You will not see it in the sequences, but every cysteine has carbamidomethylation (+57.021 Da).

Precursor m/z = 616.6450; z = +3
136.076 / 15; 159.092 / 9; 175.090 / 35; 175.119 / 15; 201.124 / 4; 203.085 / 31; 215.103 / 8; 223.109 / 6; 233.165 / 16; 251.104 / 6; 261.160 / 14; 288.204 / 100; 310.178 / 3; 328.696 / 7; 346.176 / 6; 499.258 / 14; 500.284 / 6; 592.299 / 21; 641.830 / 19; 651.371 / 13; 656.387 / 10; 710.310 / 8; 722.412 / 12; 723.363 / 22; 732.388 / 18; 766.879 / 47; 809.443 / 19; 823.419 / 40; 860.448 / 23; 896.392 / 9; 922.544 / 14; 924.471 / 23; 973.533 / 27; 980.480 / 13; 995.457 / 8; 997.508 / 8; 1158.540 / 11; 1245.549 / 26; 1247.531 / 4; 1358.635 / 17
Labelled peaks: 136.076 = immonium Y, 159.092 = immonium W, 175.090 = a2, 175.119 = y1, 201.124 = int LS, 203.085 = b2, 223.109 = int SY-CO, 251.104 = int SY, 288.204 = y2, 328.696 = y5 2+, 499.258 = y8 2+, 500.284 = y4, 592.299 = y9 2+, 641.830 = y10 2+, 656.387 = y5, 710.310 = int PEDRPD, 723.363 = y11 2+, 766.879 = y12 2+, 823.419 = y13 2+, 980.480 = y8-NH3, 997.508 = y8
Sequences that fit: {"AMLSYVWPEDRPDLR": "near certain, 99%"}
Modified residues: none
Monoisotopic mass: 1846.9036 Da
Mass error: +5.2 ppm
Explained intensity: 62%
Bonds covered: 10 of 14
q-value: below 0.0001
Organism: Mus musculus
Precursor neutral mass: 1846.913 Da
Residues the ladder does not order: A1-M2, P8-D10, P12-D13

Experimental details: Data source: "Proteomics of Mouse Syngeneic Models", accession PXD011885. Material from Mus musculus was analysed. The sample: strain: F9; tumor type: teratocarcinoma; extract: membrane-enriched fraction. Protein cleavage by trypsin. The instrument was Q Exactive, and the fragmentation method was HCD.